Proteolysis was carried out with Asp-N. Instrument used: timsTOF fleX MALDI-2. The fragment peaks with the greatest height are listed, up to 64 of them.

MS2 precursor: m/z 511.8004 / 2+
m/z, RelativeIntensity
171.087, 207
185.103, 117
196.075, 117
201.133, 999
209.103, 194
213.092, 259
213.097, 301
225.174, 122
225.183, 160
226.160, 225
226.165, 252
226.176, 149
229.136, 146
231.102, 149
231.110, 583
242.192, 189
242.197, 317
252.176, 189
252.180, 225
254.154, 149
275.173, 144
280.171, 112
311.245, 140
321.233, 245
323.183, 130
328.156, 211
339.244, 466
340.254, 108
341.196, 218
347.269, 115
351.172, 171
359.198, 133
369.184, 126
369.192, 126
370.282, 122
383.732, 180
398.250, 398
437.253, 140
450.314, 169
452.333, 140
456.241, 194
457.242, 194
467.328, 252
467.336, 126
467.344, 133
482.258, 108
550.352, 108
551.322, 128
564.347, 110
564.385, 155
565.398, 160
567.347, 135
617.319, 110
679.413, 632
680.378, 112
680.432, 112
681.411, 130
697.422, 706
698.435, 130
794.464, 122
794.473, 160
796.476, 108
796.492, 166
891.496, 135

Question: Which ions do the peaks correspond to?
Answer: 231.102 is y2 | 275.173 is b5-H2O++ | 328.156 is y3 | 456.241 is y4 | 551.322 is y5-H2O | 567.347 is b5 | 679.413 is y6-H2O | 697.422 is y6 | 794.473 is y7

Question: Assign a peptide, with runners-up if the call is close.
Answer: DLPKLKPDP (fairly confident, 95%)